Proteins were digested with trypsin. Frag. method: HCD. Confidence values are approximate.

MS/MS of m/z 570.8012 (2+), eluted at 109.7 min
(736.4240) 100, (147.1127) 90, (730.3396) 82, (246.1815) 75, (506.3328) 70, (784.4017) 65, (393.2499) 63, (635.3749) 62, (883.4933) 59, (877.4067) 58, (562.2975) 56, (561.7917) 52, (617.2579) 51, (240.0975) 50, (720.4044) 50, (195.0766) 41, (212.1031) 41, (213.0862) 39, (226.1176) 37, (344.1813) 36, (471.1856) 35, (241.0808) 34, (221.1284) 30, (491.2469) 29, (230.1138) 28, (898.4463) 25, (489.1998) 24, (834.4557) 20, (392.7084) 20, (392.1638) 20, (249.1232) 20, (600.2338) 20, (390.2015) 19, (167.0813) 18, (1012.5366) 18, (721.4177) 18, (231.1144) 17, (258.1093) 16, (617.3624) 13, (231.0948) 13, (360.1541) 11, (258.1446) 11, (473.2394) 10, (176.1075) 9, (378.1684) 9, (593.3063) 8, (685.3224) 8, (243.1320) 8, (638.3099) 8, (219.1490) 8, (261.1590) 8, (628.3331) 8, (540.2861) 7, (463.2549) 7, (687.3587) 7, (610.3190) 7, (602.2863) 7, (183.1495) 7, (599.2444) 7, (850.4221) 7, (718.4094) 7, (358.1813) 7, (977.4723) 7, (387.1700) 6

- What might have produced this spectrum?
  QEFTELFVK
Match probability: 99%

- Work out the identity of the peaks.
  y_1	147.1127
int(FT-CO)	221.1284
a_2	230.1138
int(FT-H2O)	231.1144
b_2-H2O	240.0975
b_2-NH3	241.0808
int(EL)	243.1320
y_2	246.1815
int(FT)	249.1232
b_2	258.1093
int(LF)	261.1590
int(TEL)	344.1813
int(EFT-H2O)	360.1541
int(EFT)	378.1684
b_3-H2O	387.1700
int(ELF)	390.2015
y_3	393.2499
b_4-NH3	489.1998
int(FTEL)	491.2469
y_4	506.3328
precursor-H2O++	561.7917
precursor-H2O++ iso1	562.2975
b_5-H2O	617.2579
y_5-H2O	617.3624
y_5	635.3749
y_6-H2O	718.4094
b_6-H2O	730.3396
y_6	736.4240
b_7-H2O	877.4067
y_7	883.4933
y_8	1012.5366

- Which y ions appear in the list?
  y1, y2, y3, y4, y5, y6, y7 and y8.